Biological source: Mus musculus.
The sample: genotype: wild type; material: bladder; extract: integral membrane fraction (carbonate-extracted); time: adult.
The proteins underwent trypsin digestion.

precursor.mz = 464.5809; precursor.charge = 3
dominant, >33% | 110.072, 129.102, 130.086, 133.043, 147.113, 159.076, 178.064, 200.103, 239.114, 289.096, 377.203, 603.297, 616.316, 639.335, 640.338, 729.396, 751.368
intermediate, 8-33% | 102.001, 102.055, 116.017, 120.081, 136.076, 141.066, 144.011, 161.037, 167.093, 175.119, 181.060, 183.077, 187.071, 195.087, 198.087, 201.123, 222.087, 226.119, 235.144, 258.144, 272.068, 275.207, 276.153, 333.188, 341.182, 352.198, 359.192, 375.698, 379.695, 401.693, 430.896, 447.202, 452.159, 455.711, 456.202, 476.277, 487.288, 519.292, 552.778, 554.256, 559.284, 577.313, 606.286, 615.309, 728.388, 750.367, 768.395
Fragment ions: 102.055 = imm. E, 110.072 = imm. H, 129.102 = y1-H2O, 130.086 = y1-NH3, 147.113 = y1, 235.144 = y4-H2O²⁺, 239.114 = b2, 275.207 = y2, 341.182 = int PDK, 352.198 = b3, 430.896 = y11³⁺, 487.288 = y4, 577.313 = y10²⁺
Leading candidate: THLSLSHEPDKK, near certain, 99%
Monoisotopic mass: 1390.7205 Da | Matched intensity: 26% | Cleavages seen: 6 of 11 | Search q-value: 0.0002 | Protein: Monofunctional C1-tetrahydrofolate synthase, mitochondrial (Mthfd1l, Q3V3R1) | Protein's organism: Mus musculus